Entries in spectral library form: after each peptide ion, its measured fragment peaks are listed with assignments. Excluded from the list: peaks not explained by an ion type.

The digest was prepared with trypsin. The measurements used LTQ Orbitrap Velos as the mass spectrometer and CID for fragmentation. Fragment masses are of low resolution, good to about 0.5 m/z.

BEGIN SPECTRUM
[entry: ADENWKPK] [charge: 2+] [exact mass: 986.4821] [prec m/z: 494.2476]
mz|norm. int.|annotation
187.0|131|b2
226.1|147|y2-H2O
244.1|479|y2
288.2|89|a3
372.3|269|y3
401.4|903|y6++
430.2|125|b4
458.9|557|y7++
485.1|999|p-H2O++
558.4|275|y4
588.3|149|a5
616.2|381|b5
617.3|128|b5 M+1
655.4|88|y5-NH3
672.5|415|y5
673.5|119|y5 M+1
744.3|94|b6
784.5|95|y6-NH3
801.6|293|y6
802.5|89|y6 M+1
END SPECTRUM
Confidence in the match: 0.99

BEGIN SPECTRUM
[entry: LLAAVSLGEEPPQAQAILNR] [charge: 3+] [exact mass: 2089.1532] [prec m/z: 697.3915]
mz|norm. int.|annotation
402.3|130|y3
468.4|86|b5
515.4|180|y4
554.5|999|y10++
586.4|153|y5
618.8|76|y11++
668.5|138|b7
683.7|94|y12++
711.8|89|y13++
714.5|95|y6
768.7|103|y14++
785.6|111|y7
788.7|333|b16++
812.1|312|y15++
845.3|211|b17++
861.8|85|y16++
901.7|116|b18++
932.8|89|y18++
965.6|72|b10-H2O
983.6|435|b10
984.6|166|b10 M+1
END SPECTRUM
Confidence in the match: 0.99

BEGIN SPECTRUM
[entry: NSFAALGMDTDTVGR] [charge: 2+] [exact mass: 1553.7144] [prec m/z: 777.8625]
mz|norm. int.|annotation
586.3|110|b6-H2O
587.3|155|b6-NH3
604.4|240|b6
644.4|165|b7-NH3
763.5|278|y7
764.3|110|y7 M+1
894.5|184|y8
951.5|999|y9
952.6|174|y9 M+1
1064.5|346|y10
1135.6|182|y11
1206.7|152|y12
1323.7|111|b13
END SPECTRUM
Confidence in the match: 0.99

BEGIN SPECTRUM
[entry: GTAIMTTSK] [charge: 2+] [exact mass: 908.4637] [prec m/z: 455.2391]
mz|norm. int.|annotation
159.0|29|b2
212.1|66|b3-H2O
230.1|20|b3
315.2|73|a4
335.3|38|y3
343.2|108|b4
376.2|73|y7++
436.4|134|y4
446.1|999|p-H2O++
474.3|50|b5
557.4|17|b6-H2O
567.3|382|y5
575.4|31|b6
680.4|201|y6
751.5|267|y7
END SPECTRUM
Confidence in the match: 0.99